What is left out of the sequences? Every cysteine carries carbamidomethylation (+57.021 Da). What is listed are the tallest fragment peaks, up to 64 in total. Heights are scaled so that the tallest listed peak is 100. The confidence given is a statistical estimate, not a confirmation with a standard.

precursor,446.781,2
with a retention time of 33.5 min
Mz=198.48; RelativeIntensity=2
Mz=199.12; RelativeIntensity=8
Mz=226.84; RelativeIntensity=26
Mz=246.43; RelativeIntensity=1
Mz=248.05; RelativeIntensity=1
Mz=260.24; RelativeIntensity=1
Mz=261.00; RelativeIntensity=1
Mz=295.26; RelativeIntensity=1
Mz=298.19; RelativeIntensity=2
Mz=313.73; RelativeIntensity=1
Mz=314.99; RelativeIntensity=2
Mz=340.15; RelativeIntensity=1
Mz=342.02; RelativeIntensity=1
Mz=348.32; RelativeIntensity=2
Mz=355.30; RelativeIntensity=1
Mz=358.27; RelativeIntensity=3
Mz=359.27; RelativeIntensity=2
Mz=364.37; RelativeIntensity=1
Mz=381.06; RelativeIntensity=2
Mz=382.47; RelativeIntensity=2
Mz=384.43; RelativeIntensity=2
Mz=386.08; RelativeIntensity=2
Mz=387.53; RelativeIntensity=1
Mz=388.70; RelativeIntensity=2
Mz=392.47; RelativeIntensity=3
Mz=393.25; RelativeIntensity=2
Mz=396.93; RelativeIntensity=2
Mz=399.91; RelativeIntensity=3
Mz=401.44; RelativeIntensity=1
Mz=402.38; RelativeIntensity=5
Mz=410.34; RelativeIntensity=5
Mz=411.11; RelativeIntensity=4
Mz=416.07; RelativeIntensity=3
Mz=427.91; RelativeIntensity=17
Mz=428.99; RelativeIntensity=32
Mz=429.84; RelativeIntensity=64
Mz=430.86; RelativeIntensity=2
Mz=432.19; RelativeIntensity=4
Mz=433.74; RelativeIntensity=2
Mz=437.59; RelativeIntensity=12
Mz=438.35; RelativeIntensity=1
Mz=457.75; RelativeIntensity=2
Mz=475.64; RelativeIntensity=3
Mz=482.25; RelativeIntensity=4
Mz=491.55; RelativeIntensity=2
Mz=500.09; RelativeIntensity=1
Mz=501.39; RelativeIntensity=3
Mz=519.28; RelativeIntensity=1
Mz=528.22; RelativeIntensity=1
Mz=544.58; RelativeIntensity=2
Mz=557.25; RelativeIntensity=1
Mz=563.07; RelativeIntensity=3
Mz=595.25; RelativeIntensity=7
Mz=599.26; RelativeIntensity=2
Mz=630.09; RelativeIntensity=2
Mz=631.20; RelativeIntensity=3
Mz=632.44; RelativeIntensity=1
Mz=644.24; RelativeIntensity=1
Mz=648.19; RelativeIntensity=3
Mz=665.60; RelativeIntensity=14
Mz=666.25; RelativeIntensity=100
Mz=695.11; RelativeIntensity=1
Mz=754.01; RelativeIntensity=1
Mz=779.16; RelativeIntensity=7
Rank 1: IIALTSFK
Confidence: very strong
Modifications: none | Chemical formula: C43H73N9O11 | Theoretical neutral mass: 891.5430 Da | Intensity explained: 41% | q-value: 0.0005 | Protein's organism: Trichococcus patagoniensis
Annotation: a2 at 199.12, b2 at 226.84, y3 at 381.06, precursor-H2O++ at 437.59, y4 at 482.25, y5 at 595.25, y6-H2O at 648.19, y6 at 666.25

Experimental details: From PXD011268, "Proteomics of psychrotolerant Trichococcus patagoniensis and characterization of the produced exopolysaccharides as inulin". The sample under study is from Trichococcus patagoniensis. Conditions of this sample: strain: DSM 18806T; material: cells; treatment: growth at 30 °C; extract: French press lysate, in-gel tryptic digest; fraction: gel slice c. Protease used: trypsin. Instrument and fragmentation method: LTQ Orbitrap, CID. Expect fragment mass errors of up to 0.5 m/z.